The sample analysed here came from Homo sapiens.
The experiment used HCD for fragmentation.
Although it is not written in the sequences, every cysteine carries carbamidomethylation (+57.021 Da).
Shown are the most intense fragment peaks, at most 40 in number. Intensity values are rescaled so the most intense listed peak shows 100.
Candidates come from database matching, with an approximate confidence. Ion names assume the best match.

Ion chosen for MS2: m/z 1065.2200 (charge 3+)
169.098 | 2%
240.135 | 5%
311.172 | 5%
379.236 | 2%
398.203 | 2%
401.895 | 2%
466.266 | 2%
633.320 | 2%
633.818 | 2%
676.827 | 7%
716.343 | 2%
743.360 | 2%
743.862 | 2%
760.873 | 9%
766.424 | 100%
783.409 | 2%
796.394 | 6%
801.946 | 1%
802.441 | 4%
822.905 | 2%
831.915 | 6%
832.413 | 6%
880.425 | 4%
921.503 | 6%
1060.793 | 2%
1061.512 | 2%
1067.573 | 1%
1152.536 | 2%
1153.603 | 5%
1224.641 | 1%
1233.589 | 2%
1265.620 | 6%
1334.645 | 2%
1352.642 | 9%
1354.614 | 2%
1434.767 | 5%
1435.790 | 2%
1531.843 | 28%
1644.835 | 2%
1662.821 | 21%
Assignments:
| m/z | ion |
|---|---|
| 169.098 | internal PA |
| 240.135 | internal PAA |
| 311.172 | internal PAAA |
| 379.236 | internal APPL |
| 466.266 | internal PPLAS |
| 766.424 | y15++ |
| 783.409 | y7 |
| 801.946 | y16++ |
| 880.425 | b8 |
| 921.503 | y19++ |
| 1152.536 | b11 |
| 1153.603 | y11 |
| 1224.641 | y12 |
| 1265.620 | b12 |
| 1334.645 | b13-H2O |
| 1352.642 | b13 |
| 1434.767 | y14 |
| 1531.843 | y15 |
| 1662.821 | b17 |
Top candidate: YPQGYSLASGQLSPAAAPPLASPSVFTSTLSK (confidence 85%); or PYQGYSLASGQLSPAAAPPLASPSVFTSTLSK (confidence 5%)
Monoisotopic mass: 3192.6343 Da
Organism: Homo sapiens
Neutral mass: 3192.638 Da